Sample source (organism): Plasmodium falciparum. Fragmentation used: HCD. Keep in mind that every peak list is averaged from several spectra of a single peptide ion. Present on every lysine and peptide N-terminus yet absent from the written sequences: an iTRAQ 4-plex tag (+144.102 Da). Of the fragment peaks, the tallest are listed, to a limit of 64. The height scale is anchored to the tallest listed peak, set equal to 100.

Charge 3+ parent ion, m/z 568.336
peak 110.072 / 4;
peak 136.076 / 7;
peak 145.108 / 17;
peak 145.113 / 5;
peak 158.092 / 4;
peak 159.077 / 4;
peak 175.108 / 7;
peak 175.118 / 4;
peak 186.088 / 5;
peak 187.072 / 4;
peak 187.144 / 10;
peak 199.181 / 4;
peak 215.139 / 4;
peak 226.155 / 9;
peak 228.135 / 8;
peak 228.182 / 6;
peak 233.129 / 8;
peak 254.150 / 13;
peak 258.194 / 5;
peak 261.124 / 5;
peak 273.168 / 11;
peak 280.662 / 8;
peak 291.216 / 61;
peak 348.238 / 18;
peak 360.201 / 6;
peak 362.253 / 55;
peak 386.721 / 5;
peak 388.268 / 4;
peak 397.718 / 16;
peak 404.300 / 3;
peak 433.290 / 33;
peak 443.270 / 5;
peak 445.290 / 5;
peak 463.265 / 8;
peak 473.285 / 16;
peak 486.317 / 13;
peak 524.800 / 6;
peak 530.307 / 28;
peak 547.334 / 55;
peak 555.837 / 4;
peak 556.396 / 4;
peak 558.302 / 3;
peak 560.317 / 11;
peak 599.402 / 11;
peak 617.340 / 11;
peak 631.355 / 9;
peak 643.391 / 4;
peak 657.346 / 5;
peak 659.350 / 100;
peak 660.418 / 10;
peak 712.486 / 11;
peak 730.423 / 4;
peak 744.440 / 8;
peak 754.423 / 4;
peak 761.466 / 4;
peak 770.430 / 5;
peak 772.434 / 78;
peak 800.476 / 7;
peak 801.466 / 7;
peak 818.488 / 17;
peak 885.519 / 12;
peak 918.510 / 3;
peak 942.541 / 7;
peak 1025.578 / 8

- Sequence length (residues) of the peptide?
  Its length is 14 residues.

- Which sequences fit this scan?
    QSLGELIGTLNAAK (almost certain, 99%)

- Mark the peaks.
  tag ion at 145.108, internal-NA-CO at 158.092, internal-GT at 159.077, internal-NA at 186.088, internal-GE at 187.072, internal-TL-CO at 187.144, internal-TL at 215.139, internal-LN at 228.135, b1 at 273.168, y1 at 291.216, b2 at 360.201, y2 at 362.253, y3 at 433.290, a3 at 445.290, b3 at 473.285, b4 at 530.307, y4 at 547.334, a5 at 631.355, y5-NH3 at 643.391, b5 at 659.350, y5 at 660.418, y6-NH3 at 744.440, b6-H2O at 754.423, y6 at 761.466, b6 at 772.434, y7-H2O at 800.476, y7-NH3 at 801.466, y7 at 818.488, b7 at 885.519, b8 at 942.541, b9-H2O at 1025.578

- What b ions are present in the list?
  b1, b2, b3, b4, b5, b6, b7 and b8.